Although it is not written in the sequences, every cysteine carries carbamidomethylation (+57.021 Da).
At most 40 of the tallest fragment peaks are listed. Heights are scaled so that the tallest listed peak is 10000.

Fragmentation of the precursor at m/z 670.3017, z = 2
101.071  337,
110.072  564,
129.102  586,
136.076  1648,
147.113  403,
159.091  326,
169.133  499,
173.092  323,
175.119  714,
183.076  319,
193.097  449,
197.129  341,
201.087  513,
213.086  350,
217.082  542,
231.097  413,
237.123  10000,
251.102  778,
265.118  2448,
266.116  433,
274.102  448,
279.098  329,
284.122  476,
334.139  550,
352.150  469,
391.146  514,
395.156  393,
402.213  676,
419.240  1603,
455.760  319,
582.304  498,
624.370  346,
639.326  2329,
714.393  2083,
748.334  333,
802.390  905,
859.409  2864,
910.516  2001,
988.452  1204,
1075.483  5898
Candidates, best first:
- TYSEGYGYPFR: high, 99%
Elemental formula: C63H82N14O19
Precursor mass error: +0.6 ppm
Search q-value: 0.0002
Neutral mass: 1338.589 Da
Peak annotations: imm. Y (136.076), y1 (175.119), internal SE (217.082), a2 (237.123), internal YS (251.102), b2 (265.118), internal SEG (274.102), b3-H2O (334.139), b3 (352.150), y3-NH3 (402.213), y3 (419.240), y4 (582.304), y5 (639.326), y6 (802.390), y7 (859.409), y8 (988.452), y9 (1075.483)

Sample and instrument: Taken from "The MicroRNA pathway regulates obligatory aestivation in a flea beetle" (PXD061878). Taxonomy: Psylliodes chrysocephalus. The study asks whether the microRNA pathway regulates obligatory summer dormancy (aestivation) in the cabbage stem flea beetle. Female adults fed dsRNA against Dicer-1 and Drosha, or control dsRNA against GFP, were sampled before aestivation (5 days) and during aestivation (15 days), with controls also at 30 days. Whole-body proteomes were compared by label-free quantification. The sample: material: whole body, adult females (pool of 4). The digesting enzyme was trypsin. Mass spectrometer Q Exactive, fragmentation HCD.